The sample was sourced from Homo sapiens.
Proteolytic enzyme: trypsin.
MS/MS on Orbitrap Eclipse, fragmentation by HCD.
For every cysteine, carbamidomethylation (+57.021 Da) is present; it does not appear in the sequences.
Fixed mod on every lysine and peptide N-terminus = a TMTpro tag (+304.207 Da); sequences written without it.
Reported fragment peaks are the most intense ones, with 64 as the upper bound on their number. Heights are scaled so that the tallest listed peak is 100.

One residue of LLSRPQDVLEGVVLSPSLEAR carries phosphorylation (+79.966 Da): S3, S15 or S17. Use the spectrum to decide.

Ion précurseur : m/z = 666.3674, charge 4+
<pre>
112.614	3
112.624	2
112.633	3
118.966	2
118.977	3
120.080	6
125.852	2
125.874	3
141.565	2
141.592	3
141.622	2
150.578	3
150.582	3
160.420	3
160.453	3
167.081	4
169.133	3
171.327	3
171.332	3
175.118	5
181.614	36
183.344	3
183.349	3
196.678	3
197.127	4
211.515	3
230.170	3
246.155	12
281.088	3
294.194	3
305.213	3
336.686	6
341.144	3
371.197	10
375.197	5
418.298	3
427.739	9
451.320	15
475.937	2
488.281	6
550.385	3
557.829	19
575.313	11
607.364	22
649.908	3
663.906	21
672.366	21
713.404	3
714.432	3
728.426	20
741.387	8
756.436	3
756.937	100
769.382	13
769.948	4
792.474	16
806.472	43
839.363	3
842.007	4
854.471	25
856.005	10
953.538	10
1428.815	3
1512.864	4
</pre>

Looking at y6++ at 336.686, y5 at 575.313 and y6 at 672.366, the match is with S15, not with S17. With the modification on S15 there is a fit to b8++ at 607.364, b11++ at 756.937 and b12++ at 806.472; with it on S3 there is not. The site turns out to be S15: LLSRPQDVLEGVVLS(+79.97)PSLEAR.

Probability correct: 99%
Fragment assignments: 175.118 is y1, 246.155 is y2, 281.088 is int(LS(+79.97)), 305.213 is cleaved tag, 336.686 is y6++, 341.144 is int(PQD), 371.197 is y7-H3PO4++, 375.197 is y3, 418.298 is b1, 427.739 is y8-H3PO4++, 488.281 is y4, 557.829 is b7++, 575.313 is y5, 607.364 is b8++, 663.906 is b9++, 672.366 is y6, 728.426 is b10++, 741.387 is y7-H3PO4, 756.937 is b11++, 806.472 is b12++, 839.363 is y7, 854.471 is y8-H3PO4, 856.005 is b13++, 953.538 is y9-H3PO4, 1512.864 is b11